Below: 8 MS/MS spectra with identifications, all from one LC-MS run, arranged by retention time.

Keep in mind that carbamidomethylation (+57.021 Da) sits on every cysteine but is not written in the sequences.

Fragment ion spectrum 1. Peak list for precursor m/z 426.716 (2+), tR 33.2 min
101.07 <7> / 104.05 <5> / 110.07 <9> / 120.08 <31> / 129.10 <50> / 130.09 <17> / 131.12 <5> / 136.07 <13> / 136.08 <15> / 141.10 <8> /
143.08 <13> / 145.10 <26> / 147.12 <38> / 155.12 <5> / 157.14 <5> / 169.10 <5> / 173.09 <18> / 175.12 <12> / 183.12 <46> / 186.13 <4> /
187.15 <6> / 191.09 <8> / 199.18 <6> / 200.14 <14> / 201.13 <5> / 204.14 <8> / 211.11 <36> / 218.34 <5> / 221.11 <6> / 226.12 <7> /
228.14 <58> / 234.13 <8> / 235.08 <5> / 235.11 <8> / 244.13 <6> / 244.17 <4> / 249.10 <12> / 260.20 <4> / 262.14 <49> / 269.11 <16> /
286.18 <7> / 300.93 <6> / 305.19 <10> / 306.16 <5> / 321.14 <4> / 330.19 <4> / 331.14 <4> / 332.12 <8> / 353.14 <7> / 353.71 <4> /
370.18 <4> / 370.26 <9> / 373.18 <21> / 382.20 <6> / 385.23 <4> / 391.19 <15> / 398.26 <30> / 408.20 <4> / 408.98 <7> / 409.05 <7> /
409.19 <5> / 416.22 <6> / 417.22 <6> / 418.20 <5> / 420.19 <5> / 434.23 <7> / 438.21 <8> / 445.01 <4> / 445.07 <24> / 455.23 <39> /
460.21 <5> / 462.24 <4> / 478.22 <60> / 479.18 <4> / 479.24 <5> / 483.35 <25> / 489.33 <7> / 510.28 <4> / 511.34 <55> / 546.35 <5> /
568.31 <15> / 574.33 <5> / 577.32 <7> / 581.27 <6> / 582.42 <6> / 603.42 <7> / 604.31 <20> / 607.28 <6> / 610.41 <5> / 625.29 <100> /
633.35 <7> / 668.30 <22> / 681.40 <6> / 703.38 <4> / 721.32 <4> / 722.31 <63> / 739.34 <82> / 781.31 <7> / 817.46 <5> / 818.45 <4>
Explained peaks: 147.12 y1 +K | 262.14 y2 +D | 391.19 y3 +E | 478.22 y4 +S | 625.29 y5 +F | 739.34 y6 +N | 228.14 b2 +LN | 462.24 b4 +FS | 129.10 y1-H2O | 130.09 y1-NH3 | 244.13 y2-H2O | 373.18 y3-H2O | 460.21 y4-H2O | 607.28 y5-H2O | 721.32 y6-H2O | 722.31 y6-NH3 | 211.11 b2-NH3 | 200.14 a2 | 418.20 prec-NH3++ | 235.11 int FS | 120.08 Imm-F
Top candidate: LNFSEDK, probability 0.99
Chemical formula: C37H57N9O14
Backbone bonds with an ion: 6 of 6
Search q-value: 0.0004

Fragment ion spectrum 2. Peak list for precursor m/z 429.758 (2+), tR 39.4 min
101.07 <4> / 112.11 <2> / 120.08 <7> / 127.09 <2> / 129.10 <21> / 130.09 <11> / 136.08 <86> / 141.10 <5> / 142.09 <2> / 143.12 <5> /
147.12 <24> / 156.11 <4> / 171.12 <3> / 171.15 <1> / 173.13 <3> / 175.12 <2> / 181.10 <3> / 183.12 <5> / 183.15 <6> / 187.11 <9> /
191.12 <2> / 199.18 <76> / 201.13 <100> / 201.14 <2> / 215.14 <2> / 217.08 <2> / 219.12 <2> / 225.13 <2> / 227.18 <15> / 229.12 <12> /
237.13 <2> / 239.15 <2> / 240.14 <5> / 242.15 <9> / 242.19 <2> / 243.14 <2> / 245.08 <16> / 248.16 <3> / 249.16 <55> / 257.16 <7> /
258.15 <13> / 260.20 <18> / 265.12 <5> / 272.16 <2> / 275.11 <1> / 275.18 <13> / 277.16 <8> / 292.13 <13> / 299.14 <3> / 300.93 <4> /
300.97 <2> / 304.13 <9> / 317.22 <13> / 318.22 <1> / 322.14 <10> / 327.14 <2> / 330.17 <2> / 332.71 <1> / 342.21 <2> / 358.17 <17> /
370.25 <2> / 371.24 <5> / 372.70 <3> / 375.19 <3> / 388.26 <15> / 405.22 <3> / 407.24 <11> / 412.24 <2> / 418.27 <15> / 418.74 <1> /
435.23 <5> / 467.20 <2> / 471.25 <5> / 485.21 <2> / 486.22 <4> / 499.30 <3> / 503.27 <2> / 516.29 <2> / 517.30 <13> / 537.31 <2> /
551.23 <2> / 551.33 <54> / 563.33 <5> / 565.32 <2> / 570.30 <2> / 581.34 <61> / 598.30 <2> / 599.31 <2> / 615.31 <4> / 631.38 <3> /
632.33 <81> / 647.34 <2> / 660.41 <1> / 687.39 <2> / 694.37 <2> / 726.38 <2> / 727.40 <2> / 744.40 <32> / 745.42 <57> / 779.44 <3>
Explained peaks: 147.12 y1 +K | 275.18 y2 +Q | 388.26 y3 +L | 517.30 y4 +E | 632.33 y5 +D | 745.42 y6 +L | 227.18 b2 +LL | 342.21 b3 +D | 471.25 b4 +E | 129.10 y1-H2O | 130.09 y1-NH3 | 257.16 y2-H2O | 258.15 y2-NH3 | 370.25 y3-H2O | 371.24 y3-NH3 | 499.30 y4-H2O | 615.31 y5-NH3 | 199.18 a2 | 358.17 int LDE | 101.07 Imm-Q
Top candidate: LLDELQK, probability 0.90; alternatively ILDEIQK, probability 0.05
Chemical formula: C38H67N9O13
Backbone bonds with an ion: 6 of 6
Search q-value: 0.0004

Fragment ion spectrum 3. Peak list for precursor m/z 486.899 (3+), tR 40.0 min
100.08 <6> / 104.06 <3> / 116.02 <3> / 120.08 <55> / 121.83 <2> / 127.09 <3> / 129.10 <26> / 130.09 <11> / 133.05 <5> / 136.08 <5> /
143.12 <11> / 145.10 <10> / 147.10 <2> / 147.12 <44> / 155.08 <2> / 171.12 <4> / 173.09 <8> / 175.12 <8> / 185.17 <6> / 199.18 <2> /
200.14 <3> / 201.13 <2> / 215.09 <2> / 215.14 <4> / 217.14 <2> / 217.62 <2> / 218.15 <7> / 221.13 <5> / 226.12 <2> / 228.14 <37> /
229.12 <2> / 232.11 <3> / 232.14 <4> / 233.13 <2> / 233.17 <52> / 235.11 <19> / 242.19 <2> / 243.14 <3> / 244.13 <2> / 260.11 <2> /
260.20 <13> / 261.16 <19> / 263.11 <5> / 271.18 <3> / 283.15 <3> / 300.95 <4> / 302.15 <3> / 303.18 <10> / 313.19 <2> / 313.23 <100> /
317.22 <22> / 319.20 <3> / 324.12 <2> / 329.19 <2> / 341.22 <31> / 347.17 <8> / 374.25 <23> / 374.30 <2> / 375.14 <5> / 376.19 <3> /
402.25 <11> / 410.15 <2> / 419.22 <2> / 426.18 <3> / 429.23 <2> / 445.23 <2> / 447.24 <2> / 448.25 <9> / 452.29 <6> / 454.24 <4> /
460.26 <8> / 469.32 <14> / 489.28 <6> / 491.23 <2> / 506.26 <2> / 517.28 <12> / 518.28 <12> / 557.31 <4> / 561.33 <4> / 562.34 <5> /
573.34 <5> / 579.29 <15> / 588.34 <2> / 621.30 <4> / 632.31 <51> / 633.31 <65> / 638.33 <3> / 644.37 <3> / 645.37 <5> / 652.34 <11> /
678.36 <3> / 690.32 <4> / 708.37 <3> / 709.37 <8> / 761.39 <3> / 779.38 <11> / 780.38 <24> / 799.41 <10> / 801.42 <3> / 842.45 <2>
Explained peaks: 147.12 y1 +K | 218.15 y2 +A | 448.25 y4 +TE | 579.29 y5 +M | 678.36 y6 +V | 506.26 b4 | 621.30 b5 +D | 129.10 y1-H2O | 130.09 y1-NH3 | 200.14 y2-H2O | 201.13 y2-NH3 | 329.19 y3-H2O | 104.06 Imm-M | 120.08 Imm-F | 133.05 Imm-C(cam)
Top candidate: KTEFDCVMTEAK, probability 0.99
Chemical formula: C61H99N15O22S2
Backbone bonds with an ion: 7 of 11
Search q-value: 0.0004

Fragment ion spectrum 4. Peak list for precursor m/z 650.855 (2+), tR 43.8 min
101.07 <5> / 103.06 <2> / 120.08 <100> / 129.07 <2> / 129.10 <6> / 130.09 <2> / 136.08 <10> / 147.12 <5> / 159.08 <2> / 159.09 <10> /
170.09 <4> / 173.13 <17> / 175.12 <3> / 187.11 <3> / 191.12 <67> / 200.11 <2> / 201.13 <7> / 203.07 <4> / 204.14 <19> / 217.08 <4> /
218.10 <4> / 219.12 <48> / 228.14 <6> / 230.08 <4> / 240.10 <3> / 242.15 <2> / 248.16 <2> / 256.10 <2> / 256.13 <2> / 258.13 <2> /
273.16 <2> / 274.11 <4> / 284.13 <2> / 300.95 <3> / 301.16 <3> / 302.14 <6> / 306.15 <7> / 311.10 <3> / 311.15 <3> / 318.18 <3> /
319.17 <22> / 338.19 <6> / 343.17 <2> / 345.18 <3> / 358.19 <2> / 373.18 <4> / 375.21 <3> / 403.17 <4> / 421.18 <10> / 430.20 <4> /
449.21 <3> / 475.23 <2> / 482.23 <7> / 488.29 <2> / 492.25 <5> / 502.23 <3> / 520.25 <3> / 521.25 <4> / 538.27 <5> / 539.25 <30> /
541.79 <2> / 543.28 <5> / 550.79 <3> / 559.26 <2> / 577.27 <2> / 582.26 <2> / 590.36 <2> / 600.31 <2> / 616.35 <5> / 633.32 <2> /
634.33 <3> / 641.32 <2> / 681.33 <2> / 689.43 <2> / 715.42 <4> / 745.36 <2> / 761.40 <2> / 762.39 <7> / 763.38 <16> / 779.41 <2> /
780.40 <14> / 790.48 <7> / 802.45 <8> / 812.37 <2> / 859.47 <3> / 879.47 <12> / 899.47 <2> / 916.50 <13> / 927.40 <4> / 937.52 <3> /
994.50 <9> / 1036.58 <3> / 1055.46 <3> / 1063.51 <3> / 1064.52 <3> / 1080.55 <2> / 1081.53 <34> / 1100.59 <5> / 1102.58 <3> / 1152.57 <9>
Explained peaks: 147.12 y1 +K | 248.16 y2 +T | 590.36 y5 +QTL | 689.43 y6 +V | 790.48 y7 +T | 937.52 y8 +M(+15.99) | 1100.59 y9 +Y | 550.79 y9++ | 201.13 b2 +TV | 129.10 y1-H2O | 130.09 y1-NH3 | 1036.58 y9-CH4SO | 541.79 y9-H2O++ | 173.13 a2 | 101.07 Imm-Q | 136.08 Imm-Y
Top candidate: TVYM(+15.99)TVQTLTK, probability 0.90
Chemical formula: C57H97N13O19S
Backbone bonds with an ion: 7 of 10
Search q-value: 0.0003
Probable co-eluting peptide: FASDVQLGYNGK [z=2] - 204.14 y2 | 219.12 b2 | 306.15 b3 | 318.18 y3 | 421.18 b4 | 520.25 b5 | 538.27 y5 | 761.40 b7 | 1080.55 y10

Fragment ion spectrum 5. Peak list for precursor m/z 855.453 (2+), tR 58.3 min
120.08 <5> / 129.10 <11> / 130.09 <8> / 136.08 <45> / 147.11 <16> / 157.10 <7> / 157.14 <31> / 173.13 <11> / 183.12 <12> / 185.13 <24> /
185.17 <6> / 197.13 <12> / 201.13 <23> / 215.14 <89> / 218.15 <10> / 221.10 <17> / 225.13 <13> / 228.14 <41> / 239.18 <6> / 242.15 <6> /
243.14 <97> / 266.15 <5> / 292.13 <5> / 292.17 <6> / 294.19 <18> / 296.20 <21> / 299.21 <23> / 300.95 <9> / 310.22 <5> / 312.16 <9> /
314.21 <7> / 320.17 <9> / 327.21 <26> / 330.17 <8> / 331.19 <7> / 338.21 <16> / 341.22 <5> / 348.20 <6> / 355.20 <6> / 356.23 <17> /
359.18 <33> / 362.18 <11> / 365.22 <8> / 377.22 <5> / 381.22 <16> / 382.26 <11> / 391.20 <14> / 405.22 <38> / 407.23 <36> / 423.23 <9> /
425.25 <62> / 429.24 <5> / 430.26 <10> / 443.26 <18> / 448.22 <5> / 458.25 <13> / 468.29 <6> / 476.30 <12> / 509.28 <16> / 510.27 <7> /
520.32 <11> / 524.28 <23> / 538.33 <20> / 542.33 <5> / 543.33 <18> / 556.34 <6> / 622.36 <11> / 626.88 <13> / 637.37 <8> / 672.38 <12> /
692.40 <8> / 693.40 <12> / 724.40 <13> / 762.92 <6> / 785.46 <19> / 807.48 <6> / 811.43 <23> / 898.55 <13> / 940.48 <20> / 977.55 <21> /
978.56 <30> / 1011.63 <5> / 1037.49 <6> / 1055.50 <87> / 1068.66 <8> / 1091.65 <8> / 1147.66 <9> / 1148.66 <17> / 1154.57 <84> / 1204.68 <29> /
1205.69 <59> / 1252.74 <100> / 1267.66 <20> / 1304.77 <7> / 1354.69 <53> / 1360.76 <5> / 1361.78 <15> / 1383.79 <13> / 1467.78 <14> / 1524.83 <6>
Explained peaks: 147.11 y1 +K | 294.19 y2 +F | 423.23 y3 +E | 524.28 y4 +T | 637.37 y5 +L | 724.40 y6 +S | 811.43 y7 +S | 940.48 y8 +E | 1055.50 y9 +D | 1154.57 y10 +V | 1267.66 y11 +L | 1354.69 y12 +S | 1467.78 y13 +I | 243.14 b2 +EI | 356.23 b3 +I | 443.26 b4 +S | 556.34 b5 +L | 129.10 y1-H2O | 130.09 y1-NH3 | 405.22 y3-H2O | 1037.49 y9-H2O | 225.13 b2-H2O | 338.21 b3-H2O | 425.25 b4-H2O | 538.33 b5-H2O | 215.14 a2 | 173.13 int IS-CO | 183.12 int IS-H2O | 201.13 int IS | 296.20 int IIS-H2O | 314.21 int IIS | 120.08 Imm-F
Top candidate: EIISLVDESSLTEFK, probability 0.90
Chemical formula: C76H124N16O28
Backbone bonds with an ion: 13 of 14
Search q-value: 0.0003

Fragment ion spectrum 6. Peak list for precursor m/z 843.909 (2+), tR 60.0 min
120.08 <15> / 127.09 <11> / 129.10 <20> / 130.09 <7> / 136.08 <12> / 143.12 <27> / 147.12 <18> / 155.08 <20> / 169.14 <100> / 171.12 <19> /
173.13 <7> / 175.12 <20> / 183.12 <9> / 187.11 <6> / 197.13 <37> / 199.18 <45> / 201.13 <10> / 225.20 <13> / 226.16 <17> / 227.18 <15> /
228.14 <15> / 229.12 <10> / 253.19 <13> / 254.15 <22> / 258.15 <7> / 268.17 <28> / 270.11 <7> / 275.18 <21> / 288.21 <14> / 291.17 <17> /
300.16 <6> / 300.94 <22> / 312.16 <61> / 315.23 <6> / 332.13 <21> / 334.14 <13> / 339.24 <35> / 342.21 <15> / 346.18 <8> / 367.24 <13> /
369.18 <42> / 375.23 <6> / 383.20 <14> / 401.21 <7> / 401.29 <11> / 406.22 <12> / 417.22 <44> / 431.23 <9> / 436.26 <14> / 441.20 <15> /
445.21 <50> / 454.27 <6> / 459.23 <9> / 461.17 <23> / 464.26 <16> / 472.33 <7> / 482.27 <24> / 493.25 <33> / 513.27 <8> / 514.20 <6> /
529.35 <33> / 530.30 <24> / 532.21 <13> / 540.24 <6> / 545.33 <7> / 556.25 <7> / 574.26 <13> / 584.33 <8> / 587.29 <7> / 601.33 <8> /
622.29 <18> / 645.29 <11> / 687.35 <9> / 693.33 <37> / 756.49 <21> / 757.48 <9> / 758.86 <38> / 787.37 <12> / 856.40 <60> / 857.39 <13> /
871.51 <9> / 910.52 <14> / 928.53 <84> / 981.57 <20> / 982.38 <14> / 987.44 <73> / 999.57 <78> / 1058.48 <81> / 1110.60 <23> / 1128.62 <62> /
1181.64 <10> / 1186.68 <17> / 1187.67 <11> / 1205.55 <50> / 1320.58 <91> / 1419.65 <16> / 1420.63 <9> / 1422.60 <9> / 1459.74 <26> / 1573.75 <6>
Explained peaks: 147.12 y1 +K | 275.18 y3 +GA | 406.22 y4 +M | 493.25 y5 +S | 622.29 y6 +E | 693.33 y7 +A | 856.40 y8 +Y | 987.44 y9 +M | 1058.48 y10 +A | 1205.55 y11 +F | 1320.58 y12 +D | 1419.65 y13 +V | 758.86 y14++ +P | 787.37 y15++ +G | 171.12 b2 +LG | 268.17 b3 +P | 367.24 b4 +V | 482.27 b5 +D | 129.10 y1-H2O | 130.09 y1-NH3 | 201.13 y2-NH3 | 258.15 y3-NH3 | 464.26 b5-H2O | 143.12 a2 | 339.24 a4 | 454.27 a5 | 254.15 int GPV | 312.16 int PVD | 334.14 int DFA | 369.18 int GPVD | 459.23 int PVDF | 120.08 Imm-F | 136.08 Imm-Y
Top candidate: LGPVDFAMYAESMGAK, probability 0.99
Chemical formula: C75H115N17O23S2
Backbone bonds with an ion: 14 of 15
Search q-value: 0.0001

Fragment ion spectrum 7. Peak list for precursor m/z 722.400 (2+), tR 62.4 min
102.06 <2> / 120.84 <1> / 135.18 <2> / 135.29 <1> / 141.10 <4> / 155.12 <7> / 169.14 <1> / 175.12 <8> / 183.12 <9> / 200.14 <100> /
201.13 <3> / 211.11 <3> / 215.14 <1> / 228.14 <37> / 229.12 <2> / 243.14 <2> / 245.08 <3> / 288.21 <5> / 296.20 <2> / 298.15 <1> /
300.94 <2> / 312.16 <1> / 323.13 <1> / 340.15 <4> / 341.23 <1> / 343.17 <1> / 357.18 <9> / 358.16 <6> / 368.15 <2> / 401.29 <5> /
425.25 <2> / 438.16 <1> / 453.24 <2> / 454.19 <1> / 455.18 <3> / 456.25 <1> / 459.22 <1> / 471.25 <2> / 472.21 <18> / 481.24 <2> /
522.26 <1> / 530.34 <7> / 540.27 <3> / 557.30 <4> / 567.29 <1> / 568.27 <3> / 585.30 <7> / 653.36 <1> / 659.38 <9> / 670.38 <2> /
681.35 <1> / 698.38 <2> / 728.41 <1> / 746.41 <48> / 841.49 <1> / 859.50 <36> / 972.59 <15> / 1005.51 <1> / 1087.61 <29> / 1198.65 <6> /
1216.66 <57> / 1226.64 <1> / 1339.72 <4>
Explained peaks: 175.12 y1 +R | 288.21 y2 +L | 401.29 y3 +I | 530.34 y4 +E | 659.38 y5 +E | 746.41 y6 +S | 859.50 y7 +L | 972.59 y8 +L | 1087.61 y9 +D | 1216.66 y10 +E | 228.14 b2 +NI | 357.18 b3 +E | 472.21 b4 +D | 585.30 b5 +L | 698.38 b6 +L | 728.41 y6-H2O | 841.49 y7-H2O | 1198.65 y10-H2O | 211.11 b2-NH3 | 340.15 b3-NH3 | 454.19 b4-H2O | 455.18 b4-NH3 | 567.29 b5-H2O | 568.27 b5-NH3 | 681.35 b6-NH3 | 200.14 a2 | 557.30 a5 | 670.38 a6 | 183.12 int LS-H2O | 201.13 int LS | 215.14 int IE-CO | 243.14 int IE | 245.08 int ED | 358.16 int IED | 459.22 int LSEE | 471.25 int IEDL | 102.06 Imm-E
Top candidate: NIEDLLSEEILR, probability 0.99
Chemical formula: C62H106N16O23
Backbone bonds with an ion: 10 of 11
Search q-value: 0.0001

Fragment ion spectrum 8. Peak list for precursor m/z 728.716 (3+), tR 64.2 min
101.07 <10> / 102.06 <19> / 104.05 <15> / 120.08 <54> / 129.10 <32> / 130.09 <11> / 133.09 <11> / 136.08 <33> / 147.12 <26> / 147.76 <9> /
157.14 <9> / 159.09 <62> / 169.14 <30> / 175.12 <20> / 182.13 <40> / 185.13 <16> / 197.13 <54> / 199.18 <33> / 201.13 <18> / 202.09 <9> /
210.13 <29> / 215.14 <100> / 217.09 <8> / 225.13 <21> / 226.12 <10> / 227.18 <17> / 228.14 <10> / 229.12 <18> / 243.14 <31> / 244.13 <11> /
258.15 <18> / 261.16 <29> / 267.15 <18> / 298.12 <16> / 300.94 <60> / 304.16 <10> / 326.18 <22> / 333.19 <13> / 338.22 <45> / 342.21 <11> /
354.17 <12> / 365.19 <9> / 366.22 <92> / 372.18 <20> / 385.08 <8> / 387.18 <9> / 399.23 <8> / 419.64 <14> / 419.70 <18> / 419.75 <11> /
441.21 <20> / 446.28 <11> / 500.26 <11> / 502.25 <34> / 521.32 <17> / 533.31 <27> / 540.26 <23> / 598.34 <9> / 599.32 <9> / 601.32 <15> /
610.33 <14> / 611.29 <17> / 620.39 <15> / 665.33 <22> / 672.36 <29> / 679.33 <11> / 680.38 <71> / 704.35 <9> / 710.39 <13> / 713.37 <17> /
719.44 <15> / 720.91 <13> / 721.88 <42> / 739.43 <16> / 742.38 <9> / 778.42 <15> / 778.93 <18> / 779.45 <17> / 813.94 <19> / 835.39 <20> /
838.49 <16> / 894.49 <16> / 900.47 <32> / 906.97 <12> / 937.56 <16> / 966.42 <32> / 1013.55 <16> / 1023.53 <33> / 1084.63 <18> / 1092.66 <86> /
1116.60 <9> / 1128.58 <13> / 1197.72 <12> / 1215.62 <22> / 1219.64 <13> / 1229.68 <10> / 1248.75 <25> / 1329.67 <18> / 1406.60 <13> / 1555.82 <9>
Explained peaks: 147.12 y1 +K | 365.19 y3 +SM | 502.25 y4 +H | 601.32 y5 +V | 672.36 y6 +A | 900.47 y8 +DI | 1013.55 y9 +I | 1128.58 y10 +D | 1215.62 y11 +S | 1329.67 y12 +N | 665.33 y12++ | 721.88 y13++ +L | 1555.82 y14 +L | 778.42 y14++ | 813.94 y15++ +A | 906.97 y16++ +W | 243.14 b2 +EI | 372.18 b3 +E | 742.38 b6 +WAL | 129.10 y1-H2O | 130.09 y1-NH3 | 713.37 y13-NH3++ | 225.13 b2-H2O | 354.17 b3-H2O | 540.26 b4-H2O | 611.29 b5-H2O | 102.06 a1 | 215.14 a2 | 342.21 int IDI | 399.23 int DIAV | 104.05 Imm-M | 159.09 Imm-W | 778.93 y14++ M+1
Top candidate: EIEWALLNSDIDIAVHSMK, probability 0.99
Chemical formula: C97H154N24O31S
Backbone bonds with an ion: 15 of 18
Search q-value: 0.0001

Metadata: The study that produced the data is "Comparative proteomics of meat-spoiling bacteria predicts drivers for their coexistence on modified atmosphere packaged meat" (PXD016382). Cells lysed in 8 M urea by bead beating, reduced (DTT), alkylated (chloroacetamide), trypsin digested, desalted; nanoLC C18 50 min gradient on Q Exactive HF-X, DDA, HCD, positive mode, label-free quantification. The sample: material: bacterial cells; medium: meat simulation medium; time: exponential growth phase. Protein digestion was performed with trypsin. The spectra come from Q Exactive HF-X, and fragmentation was by HCD.